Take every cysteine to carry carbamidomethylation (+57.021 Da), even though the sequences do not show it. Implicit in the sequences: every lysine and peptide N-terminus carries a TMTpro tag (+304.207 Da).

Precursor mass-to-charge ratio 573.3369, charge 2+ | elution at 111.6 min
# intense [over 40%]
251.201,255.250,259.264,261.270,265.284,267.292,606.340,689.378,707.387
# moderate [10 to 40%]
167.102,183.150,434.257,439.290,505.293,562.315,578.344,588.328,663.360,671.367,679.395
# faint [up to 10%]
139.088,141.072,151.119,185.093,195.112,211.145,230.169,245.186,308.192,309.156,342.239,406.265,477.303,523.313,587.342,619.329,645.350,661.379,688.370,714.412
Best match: EATTPPII - 99%
Elemental formula: C46[13C]7H89N9[15N]2O16; Monoisotopic mass: 1144.6664 Da; Precursor mass error: -6.3 ppm; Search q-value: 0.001; Observed mass: 1144.659 Da; Specificity: one end was not made by the enzyme; Order not fixed by the main ion series: none
Assigned peaks: 245.186: y2, 342.239: y3, 439.290: y4, 434.257: b1, 505.293: b2, 606.340: b3, 707.387: b4, 588.328: b3-H2O, 689.378: b4-H2O, 406.265: a1, 477.303: a2, 578.344: a3, 679.395: a4

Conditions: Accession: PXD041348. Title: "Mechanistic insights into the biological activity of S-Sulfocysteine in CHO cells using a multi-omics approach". Organism of origin: Cricetulus griseus. Conditions of this sample: run type: fraction series; strain: CHO-K1 GS; material: cells; extract: tryptic peptides, high pH reversed-phase fraction; fraction: fraction 2. Digested with trypsin. The spectra were recorded on timsTOF Pro.